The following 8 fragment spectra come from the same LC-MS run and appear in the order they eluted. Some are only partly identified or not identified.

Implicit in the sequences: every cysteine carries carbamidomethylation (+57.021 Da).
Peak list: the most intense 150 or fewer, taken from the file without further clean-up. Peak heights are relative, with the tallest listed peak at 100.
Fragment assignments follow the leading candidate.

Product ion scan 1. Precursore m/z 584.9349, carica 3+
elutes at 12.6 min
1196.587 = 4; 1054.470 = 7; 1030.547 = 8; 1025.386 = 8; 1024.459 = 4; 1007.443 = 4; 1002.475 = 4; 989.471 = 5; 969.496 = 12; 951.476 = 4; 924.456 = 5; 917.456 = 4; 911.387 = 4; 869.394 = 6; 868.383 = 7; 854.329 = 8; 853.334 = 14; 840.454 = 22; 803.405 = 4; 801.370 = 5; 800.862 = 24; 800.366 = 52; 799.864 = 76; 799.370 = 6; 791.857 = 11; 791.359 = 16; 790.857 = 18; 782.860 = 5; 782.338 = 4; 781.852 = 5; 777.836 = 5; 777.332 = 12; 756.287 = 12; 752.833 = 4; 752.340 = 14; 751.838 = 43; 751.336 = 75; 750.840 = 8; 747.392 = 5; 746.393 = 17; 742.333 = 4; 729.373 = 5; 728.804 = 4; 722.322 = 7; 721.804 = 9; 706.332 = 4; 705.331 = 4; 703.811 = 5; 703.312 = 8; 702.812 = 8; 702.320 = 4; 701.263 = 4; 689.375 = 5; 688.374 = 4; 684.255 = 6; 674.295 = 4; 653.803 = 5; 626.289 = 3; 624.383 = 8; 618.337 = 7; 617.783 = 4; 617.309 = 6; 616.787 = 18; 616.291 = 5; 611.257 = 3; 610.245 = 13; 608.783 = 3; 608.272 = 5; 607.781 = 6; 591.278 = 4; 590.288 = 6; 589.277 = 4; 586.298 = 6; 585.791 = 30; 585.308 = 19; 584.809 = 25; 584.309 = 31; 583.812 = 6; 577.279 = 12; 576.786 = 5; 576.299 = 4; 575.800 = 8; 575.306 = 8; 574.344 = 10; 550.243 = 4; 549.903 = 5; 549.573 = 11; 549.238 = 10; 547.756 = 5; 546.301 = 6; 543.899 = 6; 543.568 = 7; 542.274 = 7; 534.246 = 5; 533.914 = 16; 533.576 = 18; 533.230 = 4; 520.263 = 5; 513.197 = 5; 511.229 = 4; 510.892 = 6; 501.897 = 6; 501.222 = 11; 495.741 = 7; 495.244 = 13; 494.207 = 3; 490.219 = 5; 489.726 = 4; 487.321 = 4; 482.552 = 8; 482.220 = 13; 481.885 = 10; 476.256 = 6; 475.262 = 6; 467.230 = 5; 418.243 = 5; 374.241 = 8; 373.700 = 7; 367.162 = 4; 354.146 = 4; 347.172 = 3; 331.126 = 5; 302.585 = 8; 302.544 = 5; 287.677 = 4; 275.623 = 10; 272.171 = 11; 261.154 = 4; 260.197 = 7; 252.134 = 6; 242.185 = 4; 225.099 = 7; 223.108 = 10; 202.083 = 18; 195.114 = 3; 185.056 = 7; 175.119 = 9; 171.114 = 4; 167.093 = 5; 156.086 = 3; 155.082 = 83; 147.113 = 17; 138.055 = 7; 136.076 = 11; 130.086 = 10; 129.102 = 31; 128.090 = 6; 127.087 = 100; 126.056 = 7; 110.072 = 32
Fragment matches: none
Top candidate: unidentified

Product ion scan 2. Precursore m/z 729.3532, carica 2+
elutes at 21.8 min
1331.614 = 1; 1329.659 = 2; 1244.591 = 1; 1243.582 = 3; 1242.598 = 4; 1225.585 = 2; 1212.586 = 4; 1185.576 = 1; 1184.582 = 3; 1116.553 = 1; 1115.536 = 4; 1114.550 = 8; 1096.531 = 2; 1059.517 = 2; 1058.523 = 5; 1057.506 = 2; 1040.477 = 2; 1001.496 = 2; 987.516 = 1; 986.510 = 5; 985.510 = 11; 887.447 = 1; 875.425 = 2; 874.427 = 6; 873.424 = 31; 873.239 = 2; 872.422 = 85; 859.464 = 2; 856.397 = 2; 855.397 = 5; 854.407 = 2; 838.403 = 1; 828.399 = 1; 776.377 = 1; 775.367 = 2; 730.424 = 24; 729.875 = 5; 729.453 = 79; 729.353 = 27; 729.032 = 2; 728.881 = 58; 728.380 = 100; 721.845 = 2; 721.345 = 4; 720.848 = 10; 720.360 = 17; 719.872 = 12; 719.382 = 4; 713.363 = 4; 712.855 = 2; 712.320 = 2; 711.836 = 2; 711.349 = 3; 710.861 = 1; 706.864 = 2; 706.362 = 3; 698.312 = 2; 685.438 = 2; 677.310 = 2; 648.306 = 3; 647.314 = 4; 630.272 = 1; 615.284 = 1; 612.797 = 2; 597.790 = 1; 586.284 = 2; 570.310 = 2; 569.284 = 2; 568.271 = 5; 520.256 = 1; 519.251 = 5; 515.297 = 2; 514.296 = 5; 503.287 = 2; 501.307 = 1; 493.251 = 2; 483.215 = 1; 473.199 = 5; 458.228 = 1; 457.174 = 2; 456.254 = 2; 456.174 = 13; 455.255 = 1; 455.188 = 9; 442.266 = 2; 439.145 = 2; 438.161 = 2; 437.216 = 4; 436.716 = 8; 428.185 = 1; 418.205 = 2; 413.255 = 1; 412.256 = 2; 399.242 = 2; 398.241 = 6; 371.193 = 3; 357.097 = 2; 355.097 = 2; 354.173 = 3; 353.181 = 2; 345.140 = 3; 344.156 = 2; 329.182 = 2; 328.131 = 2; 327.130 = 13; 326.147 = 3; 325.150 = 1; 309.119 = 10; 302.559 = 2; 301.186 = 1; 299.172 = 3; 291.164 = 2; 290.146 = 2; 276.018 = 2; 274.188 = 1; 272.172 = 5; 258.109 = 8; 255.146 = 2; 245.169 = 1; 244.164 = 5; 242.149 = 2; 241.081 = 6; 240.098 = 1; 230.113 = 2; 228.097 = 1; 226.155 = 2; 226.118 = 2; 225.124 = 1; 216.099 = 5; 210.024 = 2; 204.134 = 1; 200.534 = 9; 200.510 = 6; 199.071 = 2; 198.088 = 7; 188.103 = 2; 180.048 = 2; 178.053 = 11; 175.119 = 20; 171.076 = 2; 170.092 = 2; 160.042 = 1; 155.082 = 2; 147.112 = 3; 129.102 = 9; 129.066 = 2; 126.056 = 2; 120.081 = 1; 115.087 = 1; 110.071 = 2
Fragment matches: none
Top candidate: no confident match

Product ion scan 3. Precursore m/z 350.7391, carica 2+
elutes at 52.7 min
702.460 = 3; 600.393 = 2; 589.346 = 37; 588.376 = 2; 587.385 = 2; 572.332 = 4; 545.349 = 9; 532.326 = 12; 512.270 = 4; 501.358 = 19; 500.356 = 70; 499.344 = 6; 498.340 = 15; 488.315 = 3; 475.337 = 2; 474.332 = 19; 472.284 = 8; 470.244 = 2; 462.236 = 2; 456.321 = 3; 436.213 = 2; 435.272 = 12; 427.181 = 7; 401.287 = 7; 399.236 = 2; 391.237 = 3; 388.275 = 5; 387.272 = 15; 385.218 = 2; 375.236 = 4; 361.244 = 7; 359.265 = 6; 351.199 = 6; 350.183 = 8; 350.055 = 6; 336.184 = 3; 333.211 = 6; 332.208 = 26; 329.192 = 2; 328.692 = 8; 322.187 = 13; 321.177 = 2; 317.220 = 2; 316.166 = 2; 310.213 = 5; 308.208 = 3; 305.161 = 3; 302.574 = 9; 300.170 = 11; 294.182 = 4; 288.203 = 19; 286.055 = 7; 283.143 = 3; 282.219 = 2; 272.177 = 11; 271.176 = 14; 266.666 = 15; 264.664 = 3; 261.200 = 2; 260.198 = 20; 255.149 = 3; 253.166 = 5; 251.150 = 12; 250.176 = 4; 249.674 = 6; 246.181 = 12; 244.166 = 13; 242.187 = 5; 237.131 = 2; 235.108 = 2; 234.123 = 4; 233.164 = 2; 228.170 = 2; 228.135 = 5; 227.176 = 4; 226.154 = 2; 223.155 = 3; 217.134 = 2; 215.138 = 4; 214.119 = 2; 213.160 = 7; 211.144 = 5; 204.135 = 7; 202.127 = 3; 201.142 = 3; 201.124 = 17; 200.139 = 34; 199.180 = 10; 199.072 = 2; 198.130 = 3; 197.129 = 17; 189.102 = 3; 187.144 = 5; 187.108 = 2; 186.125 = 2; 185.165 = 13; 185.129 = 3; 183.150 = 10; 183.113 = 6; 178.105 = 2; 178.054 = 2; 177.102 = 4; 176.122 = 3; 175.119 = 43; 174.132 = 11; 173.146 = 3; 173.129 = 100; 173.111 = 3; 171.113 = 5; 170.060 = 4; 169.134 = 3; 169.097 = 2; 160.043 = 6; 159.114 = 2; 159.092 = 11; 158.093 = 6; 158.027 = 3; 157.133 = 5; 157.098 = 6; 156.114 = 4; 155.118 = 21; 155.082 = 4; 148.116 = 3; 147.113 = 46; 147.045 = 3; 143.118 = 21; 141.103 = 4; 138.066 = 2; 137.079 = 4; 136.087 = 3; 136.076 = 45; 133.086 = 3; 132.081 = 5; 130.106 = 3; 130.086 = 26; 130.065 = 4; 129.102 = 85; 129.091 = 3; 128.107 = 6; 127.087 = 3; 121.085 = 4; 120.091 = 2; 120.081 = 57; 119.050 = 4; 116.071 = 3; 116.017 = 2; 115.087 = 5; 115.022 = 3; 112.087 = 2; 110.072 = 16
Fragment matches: none
Top candidate: no confident match

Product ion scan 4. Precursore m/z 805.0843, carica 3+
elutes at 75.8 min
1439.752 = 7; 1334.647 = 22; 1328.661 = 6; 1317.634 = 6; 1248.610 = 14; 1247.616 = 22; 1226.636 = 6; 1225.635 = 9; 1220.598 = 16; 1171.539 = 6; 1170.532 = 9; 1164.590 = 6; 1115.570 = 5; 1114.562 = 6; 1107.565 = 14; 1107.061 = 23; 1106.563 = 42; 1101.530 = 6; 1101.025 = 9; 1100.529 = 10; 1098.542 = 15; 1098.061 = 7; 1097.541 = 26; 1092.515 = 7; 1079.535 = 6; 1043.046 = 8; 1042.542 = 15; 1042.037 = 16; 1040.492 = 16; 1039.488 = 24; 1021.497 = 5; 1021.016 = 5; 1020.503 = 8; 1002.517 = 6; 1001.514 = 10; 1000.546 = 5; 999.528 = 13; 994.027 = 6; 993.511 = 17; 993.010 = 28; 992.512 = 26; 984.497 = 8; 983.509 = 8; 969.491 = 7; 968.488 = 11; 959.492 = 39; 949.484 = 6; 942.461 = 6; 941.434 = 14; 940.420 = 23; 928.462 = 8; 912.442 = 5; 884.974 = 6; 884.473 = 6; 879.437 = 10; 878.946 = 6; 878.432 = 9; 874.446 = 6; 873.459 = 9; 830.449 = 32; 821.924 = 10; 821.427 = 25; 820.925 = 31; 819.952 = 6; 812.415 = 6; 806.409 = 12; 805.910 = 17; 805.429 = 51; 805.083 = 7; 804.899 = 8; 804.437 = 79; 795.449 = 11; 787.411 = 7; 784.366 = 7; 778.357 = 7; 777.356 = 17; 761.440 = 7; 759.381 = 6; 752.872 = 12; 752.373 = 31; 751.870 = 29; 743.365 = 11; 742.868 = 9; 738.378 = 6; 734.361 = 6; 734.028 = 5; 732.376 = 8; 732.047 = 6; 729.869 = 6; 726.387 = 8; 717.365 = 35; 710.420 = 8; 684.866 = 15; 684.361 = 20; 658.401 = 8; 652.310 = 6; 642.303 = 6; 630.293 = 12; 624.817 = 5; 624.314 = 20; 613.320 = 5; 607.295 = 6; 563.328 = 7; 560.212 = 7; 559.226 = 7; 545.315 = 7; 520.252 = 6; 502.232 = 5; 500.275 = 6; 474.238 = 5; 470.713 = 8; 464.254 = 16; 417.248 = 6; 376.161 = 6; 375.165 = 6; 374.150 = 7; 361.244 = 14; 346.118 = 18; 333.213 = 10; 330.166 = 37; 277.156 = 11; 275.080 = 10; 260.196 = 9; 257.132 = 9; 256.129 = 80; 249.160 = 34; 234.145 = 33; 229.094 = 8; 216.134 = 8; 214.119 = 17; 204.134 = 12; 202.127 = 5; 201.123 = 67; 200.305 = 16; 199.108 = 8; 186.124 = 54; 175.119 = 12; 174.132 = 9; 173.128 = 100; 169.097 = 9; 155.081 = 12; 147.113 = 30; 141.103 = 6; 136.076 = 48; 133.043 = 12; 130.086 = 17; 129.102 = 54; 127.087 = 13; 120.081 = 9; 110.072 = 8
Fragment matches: none
Top candidate: unknown

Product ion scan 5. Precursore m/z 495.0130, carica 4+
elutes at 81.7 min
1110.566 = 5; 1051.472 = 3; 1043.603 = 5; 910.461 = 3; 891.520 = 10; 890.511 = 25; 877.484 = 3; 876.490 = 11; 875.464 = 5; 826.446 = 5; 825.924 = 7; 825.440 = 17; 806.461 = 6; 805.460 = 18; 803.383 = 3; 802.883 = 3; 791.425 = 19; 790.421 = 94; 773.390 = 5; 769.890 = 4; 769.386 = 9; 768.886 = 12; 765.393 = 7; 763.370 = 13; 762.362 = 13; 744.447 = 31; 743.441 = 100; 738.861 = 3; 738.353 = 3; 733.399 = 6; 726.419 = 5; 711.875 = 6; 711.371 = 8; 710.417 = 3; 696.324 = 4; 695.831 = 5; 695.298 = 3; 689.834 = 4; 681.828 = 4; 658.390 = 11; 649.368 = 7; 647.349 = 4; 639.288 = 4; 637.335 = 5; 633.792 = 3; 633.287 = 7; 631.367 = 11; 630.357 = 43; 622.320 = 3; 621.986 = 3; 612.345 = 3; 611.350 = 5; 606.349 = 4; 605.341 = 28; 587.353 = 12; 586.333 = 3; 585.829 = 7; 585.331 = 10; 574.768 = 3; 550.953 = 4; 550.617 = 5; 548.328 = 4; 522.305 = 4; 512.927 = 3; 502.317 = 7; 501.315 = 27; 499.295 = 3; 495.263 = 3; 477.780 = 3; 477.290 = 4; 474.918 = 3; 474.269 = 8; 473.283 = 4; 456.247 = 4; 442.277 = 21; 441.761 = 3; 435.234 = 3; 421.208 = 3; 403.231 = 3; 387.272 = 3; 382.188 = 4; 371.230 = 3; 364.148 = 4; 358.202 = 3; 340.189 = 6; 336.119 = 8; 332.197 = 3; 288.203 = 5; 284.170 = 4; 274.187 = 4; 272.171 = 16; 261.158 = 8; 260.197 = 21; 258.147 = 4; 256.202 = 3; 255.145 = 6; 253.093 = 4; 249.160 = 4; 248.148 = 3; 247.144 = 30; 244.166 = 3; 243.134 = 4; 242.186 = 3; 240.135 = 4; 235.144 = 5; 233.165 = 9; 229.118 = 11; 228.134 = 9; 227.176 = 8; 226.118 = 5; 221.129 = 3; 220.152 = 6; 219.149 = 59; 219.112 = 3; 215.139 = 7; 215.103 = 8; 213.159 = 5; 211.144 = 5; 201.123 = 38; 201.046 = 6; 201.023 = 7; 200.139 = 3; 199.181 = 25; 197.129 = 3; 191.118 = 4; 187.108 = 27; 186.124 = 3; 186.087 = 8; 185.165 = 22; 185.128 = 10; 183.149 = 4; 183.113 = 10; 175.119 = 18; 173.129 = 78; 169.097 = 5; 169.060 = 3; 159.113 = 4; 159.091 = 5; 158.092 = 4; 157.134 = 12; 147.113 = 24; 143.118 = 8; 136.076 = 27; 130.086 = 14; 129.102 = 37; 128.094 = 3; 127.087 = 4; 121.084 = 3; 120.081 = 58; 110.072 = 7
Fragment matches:
147.113 → y1+ +K
260.197 → y2+ +I
585.331 → y10++
711.371 → y12++ +HD
768.886 → y13++ +D
512.927 → y13+++
550.617 → y14+++ +I
621.986 → y16+++ +DV
229.118 → b2+ +LD
689.834 → b12++
738.353 → b13++ +P
129.102 → y1-H2O+
130.086 → y1-NH3+
242.186 → y2-H2O+
371.230 → y3-H2O+
201.123 → a2+
110.072 → imm. H
550.953 → y14+++ iso1
585.829 → y10++ iso1
586.333 → y10++ iso2
622.320 → y16+++ iso1
711.875 → y12++ iso1
738.861 → b13++ iso1
769.386 → y13++ iso1
769.890 → y13++ iso2
Top candidate: LDVIDHDVRDEAPLEIK, probable
Formula: C86H141N23O30
Backbone bonds with an ion: 10 of 16
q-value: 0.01
Organism: Tenebrio molitor
Order not fixed by the main ion series: H6-D7, V8-A12, L14-E15
Probably co-isolated: IAFALAEVR (2+, m/z 495.29): y1+ 175.119, b2+ 185.128, y2+ 274.187, b3+ 332.197, b4+ 403.231, y4+ 474.269, b6+ 587.353, y6+ 658.390, y7+ 805.460, y8+ 876.490

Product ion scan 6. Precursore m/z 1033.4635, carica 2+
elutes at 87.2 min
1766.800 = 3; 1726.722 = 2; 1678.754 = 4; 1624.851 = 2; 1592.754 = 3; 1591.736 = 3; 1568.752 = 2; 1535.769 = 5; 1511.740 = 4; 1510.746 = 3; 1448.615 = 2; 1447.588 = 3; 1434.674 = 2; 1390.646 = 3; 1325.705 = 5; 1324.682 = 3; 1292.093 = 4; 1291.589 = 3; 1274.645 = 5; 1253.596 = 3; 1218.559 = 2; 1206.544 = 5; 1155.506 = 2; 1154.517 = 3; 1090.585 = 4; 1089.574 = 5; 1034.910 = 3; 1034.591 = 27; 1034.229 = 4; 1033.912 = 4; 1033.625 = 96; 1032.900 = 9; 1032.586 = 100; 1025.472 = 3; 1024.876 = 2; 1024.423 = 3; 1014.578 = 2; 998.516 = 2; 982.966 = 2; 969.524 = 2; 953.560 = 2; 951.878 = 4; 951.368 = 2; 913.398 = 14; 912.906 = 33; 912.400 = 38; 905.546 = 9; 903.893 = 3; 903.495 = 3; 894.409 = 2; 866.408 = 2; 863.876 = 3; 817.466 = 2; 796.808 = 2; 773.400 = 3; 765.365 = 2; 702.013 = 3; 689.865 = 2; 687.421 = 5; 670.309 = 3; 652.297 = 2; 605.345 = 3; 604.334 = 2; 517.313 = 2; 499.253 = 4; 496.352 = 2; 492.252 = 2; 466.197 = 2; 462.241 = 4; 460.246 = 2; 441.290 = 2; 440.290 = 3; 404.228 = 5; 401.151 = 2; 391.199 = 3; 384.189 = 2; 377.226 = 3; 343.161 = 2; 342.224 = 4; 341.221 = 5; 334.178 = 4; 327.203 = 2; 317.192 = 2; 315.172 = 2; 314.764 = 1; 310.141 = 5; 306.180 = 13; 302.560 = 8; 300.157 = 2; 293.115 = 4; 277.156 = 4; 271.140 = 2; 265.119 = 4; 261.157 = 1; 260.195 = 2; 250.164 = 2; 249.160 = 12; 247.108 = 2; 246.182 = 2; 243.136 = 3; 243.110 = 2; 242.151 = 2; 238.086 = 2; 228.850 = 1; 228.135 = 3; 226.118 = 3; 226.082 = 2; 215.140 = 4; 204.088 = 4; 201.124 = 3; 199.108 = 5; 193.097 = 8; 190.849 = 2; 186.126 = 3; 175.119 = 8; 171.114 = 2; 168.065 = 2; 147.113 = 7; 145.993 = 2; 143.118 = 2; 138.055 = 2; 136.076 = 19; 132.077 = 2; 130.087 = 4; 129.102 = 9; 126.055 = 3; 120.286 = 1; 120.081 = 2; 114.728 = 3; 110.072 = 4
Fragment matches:
147.113 → y1+ +K
246.182 → y2+ +V
377.226 → y3+ +M
492.252 → y4+ +D
605.345 → y5+ +L
765.365 → y6+ +C
866.408 → y7+ +T
1154.517 → y9+ +CQ
1253.596 → y10+ +V
1726.722 → y15+
863.876 → y15++
912.400 → y16++ +P
243.136 → b2+ +EL
129.102 → y1-H2O+
130.087 → y1-NH3+
903.893 → y16-NH3++
894.409 → b9-H2O+
215.140 → a2+
310.141 → internal PPD
912.906 → y16++ iso1
Top candidate: ELPPDSSSVCQTCLDMVK, probable
Formula: C84H140N22O32S3
Backbone bonds with an ion: 11 of 17
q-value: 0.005
Organism: Tenebrio molitor
Order not fixed by the main ion series: E1-L2, P4-S8, C10-Q11

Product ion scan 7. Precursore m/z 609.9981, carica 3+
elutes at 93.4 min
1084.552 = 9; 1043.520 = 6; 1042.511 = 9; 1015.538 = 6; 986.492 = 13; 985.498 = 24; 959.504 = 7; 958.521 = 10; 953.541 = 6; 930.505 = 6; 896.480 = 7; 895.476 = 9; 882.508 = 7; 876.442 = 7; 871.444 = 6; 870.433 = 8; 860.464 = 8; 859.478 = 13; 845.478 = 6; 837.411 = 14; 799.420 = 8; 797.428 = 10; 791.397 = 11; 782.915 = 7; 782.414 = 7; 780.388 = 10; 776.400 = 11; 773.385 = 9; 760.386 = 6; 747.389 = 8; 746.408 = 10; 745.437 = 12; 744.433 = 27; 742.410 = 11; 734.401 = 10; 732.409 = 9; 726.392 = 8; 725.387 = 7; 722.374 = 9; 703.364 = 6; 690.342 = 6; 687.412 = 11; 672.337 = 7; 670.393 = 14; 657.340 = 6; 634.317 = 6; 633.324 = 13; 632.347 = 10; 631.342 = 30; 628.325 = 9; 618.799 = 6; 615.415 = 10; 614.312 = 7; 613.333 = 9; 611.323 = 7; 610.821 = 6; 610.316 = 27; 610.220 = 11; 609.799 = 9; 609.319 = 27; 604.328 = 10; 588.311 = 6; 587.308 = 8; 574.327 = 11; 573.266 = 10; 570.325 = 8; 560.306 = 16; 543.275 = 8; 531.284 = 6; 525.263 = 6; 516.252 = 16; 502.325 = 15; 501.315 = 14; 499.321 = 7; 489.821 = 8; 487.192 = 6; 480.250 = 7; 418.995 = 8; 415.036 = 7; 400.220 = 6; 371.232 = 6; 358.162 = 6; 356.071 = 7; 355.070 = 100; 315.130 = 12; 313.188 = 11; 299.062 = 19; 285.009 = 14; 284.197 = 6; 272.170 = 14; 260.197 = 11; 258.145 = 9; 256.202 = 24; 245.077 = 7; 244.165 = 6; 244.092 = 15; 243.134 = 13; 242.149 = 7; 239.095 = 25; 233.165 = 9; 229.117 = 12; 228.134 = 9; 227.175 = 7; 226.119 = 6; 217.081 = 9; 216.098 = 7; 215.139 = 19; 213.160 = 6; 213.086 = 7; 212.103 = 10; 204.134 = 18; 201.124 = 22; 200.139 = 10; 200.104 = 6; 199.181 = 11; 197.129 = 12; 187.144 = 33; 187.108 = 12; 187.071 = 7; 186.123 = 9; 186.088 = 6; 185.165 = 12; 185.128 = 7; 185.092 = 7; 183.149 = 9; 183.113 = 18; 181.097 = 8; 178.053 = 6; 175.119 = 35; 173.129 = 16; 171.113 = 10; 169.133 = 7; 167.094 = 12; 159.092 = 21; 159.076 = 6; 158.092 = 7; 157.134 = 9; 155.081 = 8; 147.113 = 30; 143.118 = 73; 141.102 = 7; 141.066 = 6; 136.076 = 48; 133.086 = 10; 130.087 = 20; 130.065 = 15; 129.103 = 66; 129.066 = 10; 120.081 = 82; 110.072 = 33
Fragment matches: none
Top candidate: unidentified

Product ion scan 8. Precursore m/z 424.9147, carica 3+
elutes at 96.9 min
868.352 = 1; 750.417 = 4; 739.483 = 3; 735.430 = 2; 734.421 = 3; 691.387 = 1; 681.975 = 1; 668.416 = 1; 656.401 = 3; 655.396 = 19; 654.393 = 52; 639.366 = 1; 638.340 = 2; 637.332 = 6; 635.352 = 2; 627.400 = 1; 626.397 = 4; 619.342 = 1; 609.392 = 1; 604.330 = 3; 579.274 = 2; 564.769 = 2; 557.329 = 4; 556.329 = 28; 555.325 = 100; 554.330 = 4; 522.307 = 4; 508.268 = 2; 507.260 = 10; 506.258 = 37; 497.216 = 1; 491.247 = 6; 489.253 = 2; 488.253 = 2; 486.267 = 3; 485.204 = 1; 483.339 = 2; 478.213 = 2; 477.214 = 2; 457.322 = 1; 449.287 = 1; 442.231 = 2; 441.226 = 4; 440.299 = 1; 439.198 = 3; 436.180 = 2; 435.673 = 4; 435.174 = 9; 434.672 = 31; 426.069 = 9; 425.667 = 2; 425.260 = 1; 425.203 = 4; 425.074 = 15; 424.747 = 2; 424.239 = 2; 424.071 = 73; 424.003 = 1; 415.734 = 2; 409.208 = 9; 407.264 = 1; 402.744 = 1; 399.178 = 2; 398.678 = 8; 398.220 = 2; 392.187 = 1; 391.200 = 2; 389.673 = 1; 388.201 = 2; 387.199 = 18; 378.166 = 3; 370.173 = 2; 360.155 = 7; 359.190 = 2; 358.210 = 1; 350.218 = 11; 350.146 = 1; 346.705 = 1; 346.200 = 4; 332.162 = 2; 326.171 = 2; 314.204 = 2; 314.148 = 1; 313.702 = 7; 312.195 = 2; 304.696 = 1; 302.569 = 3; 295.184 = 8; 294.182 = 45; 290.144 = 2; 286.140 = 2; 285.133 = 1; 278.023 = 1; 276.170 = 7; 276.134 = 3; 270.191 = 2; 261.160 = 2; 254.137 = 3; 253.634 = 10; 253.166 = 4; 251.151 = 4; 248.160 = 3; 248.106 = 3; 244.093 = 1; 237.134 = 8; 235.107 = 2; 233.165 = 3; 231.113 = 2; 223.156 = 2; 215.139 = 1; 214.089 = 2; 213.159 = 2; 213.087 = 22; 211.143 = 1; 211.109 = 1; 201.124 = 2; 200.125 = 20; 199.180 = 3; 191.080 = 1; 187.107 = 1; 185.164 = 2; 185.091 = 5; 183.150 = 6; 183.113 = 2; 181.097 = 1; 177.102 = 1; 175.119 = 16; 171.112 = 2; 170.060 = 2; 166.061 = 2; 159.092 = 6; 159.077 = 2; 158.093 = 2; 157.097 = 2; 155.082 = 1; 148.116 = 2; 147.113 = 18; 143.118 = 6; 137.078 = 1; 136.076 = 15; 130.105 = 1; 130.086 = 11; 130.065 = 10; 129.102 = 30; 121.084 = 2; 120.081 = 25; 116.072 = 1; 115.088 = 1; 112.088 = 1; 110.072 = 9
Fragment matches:
147.113 → y1+ +K
294.182 → y2+ +F
409.208 → y3+ +D
506.258 → y4+ +P
253.634 → y4++
619.342 → y5+ +I
270.191 → b2+ +LR
440.299 → b4+ +LG
555.325 → b5+ +D
654.393 → b6+ +V
129.102 → y1-H2O+
130.086 → y1-NH3+
276.170 → y2-H2O+
391.200 → y3-H2O+
488.253 → y4-H2O+
253.166 → b2-NH3+
626.397 → a6+
143.118 → internal LG-CO
171.112 → internal LG
183.150 → internal IP-CO
185.091 → internal PD-CO
185.164 → internal VI-CO
211.143 → internal IP
213.087 → internal PD
213.159 → internal VI
286.140 → internal LGD
326.171 → internal IPD
360.155 → internal PDF
112.088 → imm. R-NH3
120.081 → imm. F
121.084 → imm. F iso1
130.105 → y1-H2O+ iso1
148.116 → y1+ iso1
214.089 → internal PD iso1
254.137 → y4++ iso1
295.184 → y2+ iso1
489.253 → y4-H2O+ iso1
507.260 → y4+ iso1
508.268 → y4+ iso2
556.329 → b5+ iso1
557.329 → b5+ iso2
627.400 → a6+ iso1
655.396 → b6+ iso1
656.401 → b6+ iso2
Top candidate: LRLGDVIPDFK, confident
Formula: C59H97N15O16
Backbone bonds with an ion: 8 of 10
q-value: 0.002
Organism: Tenebrio molitor
Order not fixed by the main ion series: L1-R2, L3-G4

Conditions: The sample comes from Tenebrio molitor. Sample details: material: ovary; time: 1 days post-eclosion. The digest was prepared with trypsin. Spectra from Q Exactive HF, fragmentation method HCD.